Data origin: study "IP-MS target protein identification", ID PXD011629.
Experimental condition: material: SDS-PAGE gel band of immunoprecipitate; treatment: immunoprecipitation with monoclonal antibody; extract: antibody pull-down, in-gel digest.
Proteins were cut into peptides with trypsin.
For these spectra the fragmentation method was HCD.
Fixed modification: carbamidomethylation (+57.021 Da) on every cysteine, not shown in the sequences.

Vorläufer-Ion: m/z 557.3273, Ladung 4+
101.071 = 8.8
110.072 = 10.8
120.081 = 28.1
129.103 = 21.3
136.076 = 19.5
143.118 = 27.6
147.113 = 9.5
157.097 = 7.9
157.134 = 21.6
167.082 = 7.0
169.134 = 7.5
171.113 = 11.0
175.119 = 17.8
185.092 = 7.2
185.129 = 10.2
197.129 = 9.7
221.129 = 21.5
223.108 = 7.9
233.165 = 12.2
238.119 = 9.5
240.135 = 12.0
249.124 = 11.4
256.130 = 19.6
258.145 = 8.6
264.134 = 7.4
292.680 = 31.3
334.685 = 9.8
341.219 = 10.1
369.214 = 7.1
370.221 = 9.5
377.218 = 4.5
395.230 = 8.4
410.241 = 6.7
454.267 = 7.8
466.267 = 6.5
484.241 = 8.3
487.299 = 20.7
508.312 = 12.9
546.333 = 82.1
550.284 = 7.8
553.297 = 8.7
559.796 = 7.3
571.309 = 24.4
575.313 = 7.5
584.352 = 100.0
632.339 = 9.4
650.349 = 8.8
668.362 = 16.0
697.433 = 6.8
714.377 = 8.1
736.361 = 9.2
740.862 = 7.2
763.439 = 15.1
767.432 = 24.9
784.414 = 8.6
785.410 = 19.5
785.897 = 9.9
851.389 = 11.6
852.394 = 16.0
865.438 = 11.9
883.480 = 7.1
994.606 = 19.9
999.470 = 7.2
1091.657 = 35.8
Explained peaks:
- 584.352: y5
- 546.333: y10^2+
- 1091.657: y10
- 292.680: y5^2+
- 767.432: b7
- 571.309: b5
- 157.134: a2
- 487.299: y4
- 994.606: y9
- 256.130: internal PSA
- 175.119: y1
- 668.362: b6
- 508.312: internal PPSLI
- 240.135: internal EK-H2O
- 185.129: b2
- 334.685: b6^2+
- 197.129: internal PV
- 238.119: internal PSA-H2O
- 650.349: b6-H2O
- 553.297: b5-H2O
- 258.145: internal EK
- 395.230: internal LPPS
- 484.241: internal EKEP
- 157.097: internal PS-CO
- 454.267: internal KEPV
- 169.134: internal PV-CO
- 185.092: internal PS
- 369.214: internal PSAL
- 167.082: internal PS-H2O
- 697.433: y6
- 410.241: internal PPSK
- 466.267: internal PSALP
Call: ALEKEPVPSALPPSLIPPSKR - firm, 99%
Modified residues: none | Mass error: +0.8 ppm | Intensity explained: 60% | Bonds covered: 10 of 20 | Protein's organism: Homo sapiens | Measured neutral mass: 2225.280 Da | Stretches of unproven order: A1-L2, E3-E5, P8-L11, P13-L15, P18-K20